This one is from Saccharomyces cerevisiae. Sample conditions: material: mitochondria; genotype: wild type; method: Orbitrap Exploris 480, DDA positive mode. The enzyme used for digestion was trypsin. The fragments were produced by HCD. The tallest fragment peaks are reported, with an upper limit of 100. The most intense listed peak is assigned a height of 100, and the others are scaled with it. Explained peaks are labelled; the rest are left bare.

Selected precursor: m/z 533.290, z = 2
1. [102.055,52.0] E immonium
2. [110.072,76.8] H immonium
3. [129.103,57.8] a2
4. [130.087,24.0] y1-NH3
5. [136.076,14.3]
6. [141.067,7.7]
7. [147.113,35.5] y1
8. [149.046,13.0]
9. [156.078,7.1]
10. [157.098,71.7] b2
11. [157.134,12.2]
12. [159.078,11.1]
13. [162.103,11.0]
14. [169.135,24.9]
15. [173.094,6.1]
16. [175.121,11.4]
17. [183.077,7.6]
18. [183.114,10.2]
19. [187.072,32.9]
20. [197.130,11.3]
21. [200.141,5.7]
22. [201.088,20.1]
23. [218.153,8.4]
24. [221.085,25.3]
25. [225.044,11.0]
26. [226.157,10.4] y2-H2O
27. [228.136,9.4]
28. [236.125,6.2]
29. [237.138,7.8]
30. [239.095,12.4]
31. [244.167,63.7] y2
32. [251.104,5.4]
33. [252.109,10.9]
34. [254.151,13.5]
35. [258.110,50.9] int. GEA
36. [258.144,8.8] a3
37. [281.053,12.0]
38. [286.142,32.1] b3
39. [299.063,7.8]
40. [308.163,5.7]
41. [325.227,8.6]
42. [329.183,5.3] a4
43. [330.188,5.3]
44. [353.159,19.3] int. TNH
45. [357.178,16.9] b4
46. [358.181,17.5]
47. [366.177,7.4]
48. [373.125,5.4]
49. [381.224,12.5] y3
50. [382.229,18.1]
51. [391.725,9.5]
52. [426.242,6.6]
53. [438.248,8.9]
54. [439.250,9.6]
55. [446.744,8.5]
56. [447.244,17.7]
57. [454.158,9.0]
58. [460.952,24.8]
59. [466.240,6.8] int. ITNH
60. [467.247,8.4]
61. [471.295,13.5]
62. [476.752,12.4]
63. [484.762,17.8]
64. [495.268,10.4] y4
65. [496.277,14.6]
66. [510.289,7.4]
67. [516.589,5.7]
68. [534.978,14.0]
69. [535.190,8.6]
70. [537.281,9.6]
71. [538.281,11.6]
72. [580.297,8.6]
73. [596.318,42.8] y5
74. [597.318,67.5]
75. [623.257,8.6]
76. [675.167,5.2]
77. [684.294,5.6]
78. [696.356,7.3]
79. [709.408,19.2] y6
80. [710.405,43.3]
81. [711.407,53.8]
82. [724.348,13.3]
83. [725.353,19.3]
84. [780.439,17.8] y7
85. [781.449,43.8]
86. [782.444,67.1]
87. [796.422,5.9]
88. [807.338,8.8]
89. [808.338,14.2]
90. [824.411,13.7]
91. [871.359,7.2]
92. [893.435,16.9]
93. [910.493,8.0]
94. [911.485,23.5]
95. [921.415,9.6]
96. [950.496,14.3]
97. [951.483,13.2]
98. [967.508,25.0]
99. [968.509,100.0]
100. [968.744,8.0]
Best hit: VGEAITNHPK 0.99
Elemental formula: C46H76N14O15 | Calculated monoisotopic mass: 1064.5615 Da | Bonds covered: 8 of 9 | From protein: Potassium-activated aldehyde dehydrogenase, mitochondrial (ALD4, P46367) | Cleavage: one end was not made by the enzyme | Residues the ladder does not order: V1-G2